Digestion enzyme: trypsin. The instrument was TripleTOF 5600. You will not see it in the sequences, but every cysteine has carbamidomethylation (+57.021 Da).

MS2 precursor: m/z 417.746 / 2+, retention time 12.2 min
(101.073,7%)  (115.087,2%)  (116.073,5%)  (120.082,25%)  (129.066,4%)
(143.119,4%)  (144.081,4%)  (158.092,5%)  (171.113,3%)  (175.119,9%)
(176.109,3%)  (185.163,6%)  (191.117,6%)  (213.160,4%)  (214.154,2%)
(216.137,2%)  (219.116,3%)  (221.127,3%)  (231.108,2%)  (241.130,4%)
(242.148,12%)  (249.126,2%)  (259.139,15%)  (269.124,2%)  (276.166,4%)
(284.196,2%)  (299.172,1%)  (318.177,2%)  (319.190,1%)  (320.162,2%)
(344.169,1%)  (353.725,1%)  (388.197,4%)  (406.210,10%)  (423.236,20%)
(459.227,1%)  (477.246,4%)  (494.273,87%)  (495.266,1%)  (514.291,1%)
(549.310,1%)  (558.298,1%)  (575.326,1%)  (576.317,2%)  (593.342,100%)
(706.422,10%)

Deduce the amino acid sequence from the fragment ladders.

Since the precursor at m/z 417.746 has charge 2+, its neutral mass is 833.477 Da.

y ions in order from the C-terminus, measured from water plus a proton (19.018):
y1 175.119: +156.101 = R
y2 276.166: +101.047 = T
y3 423.236: +147.070 = F
y4 494.273: +71.037 = A
y5 593.342: +99.069 = V
y6 706.422: +113.080 = L/I
Spacing between the final y ion and MH+: 128.06 = possibly Q, or A + G

b ions read from the N-terminal end; the starting point is a proton (1.007):
b(n) 129.066: +128.059 = possibly Q, or A + G
b(n) 242.148: +113.082 = L/I

Sequence with mass gaps: (128.059 Da)LVAFTR. Read L as L or I.

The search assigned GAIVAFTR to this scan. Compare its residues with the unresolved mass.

GA accounts for the 128.059 gap (calc. 128.059).
Calculated mass 833.476 Da; observed 833.477 Da.

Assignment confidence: 0.99
Peak labels: Imm-F (120.082); b2 (129.066); internal VA-CO (143.119); y1-NH3 (158.092); internal VA (171.113); y1 (175.119); internal IV-CO (185.163); internal IV (213.160); a3 (214.154); internal FT-CO (221.127); b3 (242.148); internal FT (249.126); y2-NH3 (259.139); y2 (276.166); internal AIV (284.196); internal AFT (320.162); y3-NH3 (406.210); y3 (423.236); y4-NH3 (477.246); y4 (494.273); y5-H2O (575.326); y5-NH3 (576.317); y5 (593.342); y6 (706.422)